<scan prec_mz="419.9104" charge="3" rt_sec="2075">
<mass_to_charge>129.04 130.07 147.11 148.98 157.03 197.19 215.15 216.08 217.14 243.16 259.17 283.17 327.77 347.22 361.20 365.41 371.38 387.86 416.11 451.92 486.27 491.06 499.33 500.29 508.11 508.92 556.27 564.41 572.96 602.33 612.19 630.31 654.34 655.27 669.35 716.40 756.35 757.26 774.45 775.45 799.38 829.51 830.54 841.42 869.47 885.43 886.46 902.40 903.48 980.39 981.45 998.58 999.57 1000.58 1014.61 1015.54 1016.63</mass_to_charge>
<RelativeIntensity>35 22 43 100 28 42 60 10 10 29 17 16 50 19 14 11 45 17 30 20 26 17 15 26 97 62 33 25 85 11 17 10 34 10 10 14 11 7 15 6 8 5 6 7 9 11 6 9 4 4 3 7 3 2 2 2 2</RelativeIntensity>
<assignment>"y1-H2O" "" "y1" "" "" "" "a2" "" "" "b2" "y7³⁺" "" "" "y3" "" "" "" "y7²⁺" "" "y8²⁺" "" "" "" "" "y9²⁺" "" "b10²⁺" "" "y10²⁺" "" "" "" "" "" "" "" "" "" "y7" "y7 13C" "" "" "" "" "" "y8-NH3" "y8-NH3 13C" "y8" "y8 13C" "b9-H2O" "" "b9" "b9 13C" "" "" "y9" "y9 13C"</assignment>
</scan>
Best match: LELQGRVDSLK
Confidence in the match: 0.99
Not ruled out: none
Elemental formula: C54H96N16O18
Theoretical neutral mass: 1256.7089 Da
Mass error: +0.4 ppm
Share of listed intensity explained: 42%
Bonds covered: 7 of 10
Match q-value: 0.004
Source protein: Early endosome antigen 1 (Eea1, Q8BL66)
Position in protein: 1173-1183
Measured neutral mass: 1256.709 Da
Residues the ladder does not order: G5-D8

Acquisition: The sample was prepared from Mus musculus. Sample conditions: strain: Swiss; material: brain synaptic membrane fraction; time: postnatal day 15. Proteolysis: trypsin. Spectra were recorded on Orbitrap Fusion using HCD fragmentation. Low-resolution MS/MS; allow 0.5 m/z on fragment masses.